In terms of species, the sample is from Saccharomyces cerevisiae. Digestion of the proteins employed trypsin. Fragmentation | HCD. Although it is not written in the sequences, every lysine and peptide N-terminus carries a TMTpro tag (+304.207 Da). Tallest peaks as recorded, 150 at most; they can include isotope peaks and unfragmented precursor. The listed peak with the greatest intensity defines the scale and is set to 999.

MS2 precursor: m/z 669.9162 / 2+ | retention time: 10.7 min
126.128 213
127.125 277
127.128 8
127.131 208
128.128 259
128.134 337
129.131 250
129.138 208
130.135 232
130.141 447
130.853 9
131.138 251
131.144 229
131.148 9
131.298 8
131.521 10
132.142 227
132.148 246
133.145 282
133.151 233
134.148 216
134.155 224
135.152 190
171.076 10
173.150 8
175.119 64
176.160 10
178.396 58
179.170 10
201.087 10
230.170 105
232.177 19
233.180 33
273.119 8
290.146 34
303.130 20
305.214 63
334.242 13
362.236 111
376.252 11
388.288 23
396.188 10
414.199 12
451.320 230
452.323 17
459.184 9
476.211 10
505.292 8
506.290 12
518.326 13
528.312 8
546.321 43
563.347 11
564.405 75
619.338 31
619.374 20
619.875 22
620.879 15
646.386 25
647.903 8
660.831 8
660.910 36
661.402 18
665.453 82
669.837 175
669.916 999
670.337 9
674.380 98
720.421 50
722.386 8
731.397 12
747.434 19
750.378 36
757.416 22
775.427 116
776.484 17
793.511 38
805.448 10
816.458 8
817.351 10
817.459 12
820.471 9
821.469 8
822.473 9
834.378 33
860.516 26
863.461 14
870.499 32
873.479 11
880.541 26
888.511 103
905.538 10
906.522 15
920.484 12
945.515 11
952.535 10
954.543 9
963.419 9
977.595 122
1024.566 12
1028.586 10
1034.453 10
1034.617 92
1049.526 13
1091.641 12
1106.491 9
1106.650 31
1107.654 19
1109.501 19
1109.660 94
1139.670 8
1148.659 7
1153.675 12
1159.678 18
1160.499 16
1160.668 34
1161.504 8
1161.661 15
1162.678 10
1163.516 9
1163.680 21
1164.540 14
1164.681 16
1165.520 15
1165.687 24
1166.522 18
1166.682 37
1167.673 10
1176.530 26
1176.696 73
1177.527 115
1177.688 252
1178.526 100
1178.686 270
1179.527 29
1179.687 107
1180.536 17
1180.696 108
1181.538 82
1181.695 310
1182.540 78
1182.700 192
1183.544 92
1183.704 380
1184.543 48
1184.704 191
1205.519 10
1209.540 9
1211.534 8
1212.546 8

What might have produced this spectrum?
1. GPSQTIK [99%]

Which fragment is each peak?
126.13 is reporter ion, 127.13 is reporter ion, 127.13 is reporter ion, 127.13 is reporter ion, 128.13 is reporter ion, 128.13 is reporter ion, 129.13 is reporter ion, 129.14 is reporter ion, 130.14 is reporter ion, 130.14 is reporter ion, 131.14 is reporter ion, 131.14 is reporter ion, 131.15 is reporter ion, 132.14 is reporter ion, 132.15 is reporter ion, 133.15 is reporter ion, 133.15 is reporter ion, 134.15 is reporter ion, 134.16 is reporter ion, 135.15 is reporter ion, 305.21 is tag ion, 334.24 is a1, 362.24 is b1, 414.20 is internal-PSQT, 451.32 is y1, 452.32 is y1 isotope, 518.33 is a3, 528.31 is b3-H2O, 546.32 is b3, 564.41 is y2, 646.39 is a4, 660.91 is precursor-H2O^2+, 661.40 is precursor-NH3^2+, 665.45 is y3, 669.92 is precursor^2+, 674.38 is b4, 747.43 is a5, 757.42 is b5-H2O, 775.43 is b5, 776.48 is y4-NH3, 793.51 is y4, 860.52 is a6, 870.50 is b6-H2O, 880.54 is y5, 888.51 is b6, 977.60 is y6